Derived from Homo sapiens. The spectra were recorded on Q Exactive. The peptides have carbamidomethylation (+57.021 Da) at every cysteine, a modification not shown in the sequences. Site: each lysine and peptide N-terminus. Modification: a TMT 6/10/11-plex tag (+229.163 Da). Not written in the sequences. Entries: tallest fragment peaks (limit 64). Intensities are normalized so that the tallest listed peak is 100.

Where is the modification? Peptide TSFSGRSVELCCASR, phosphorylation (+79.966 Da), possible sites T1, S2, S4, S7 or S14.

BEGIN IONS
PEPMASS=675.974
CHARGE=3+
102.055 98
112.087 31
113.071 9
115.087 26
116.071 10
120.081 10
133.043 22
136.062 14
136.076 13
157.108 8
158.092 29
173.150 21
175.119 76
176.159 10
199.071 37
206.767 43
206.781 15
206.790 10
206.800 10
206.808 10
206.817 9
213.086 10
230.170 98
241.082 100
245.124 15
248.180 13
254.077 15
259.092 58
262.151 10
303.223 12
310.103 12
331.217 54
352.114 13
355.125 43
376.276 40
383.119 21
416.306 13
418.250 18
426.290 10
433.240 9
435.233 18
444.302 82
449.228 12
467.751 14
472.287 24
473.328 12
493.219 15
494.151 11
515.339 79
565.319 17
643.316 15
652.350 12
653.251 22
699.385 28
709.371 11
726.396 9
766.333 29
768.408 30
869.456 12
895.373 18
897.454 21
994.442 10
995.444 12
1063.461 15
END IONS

Putting the modification on S7 matches b6^2 at 433.240, b4 at 652.350 and b5 at 709.371; putting it on S4 does not. What is seen for b2 at 418.250, b3 at 565.319 and b4 at 652.350 fits S7 and does not fit S2. S7 accounts for b1 at 331.217, b2 at 418.250 and b3 at 565.319, which T1 cannot do. Position of the modification: S7. Written out: TSFSGRS[Phospho]VELCCASR.

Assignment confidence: confident
Peaks accounted for: imm. E at 102.055 | imm. R-17 at 112.087 | imm. F at 120.081 | imm. C(cam) at 133.043 | y1-18 at 157.108 | y1-17 at 158.092 | y1 at 175.119 | tag ion at 230.170 | y2-17 at 245.124 | y2 at 262.151 | a1 at 303.223 | b1 at 331.217 | b2 at 418.250 | b6^2 at 433.240 | b7-98^2 at 467.751 | y4 at 493.219 | b3 at 565.319 | prec-98^3 at 643.316 | b4 at 652.350 | y5 at 653.251 | b5 at 709.371 | y6 at 766.333 | y7 at 895.373 | y8 at 994.442 | y8 iso1 at 995.444 | y9-98 at 1063.461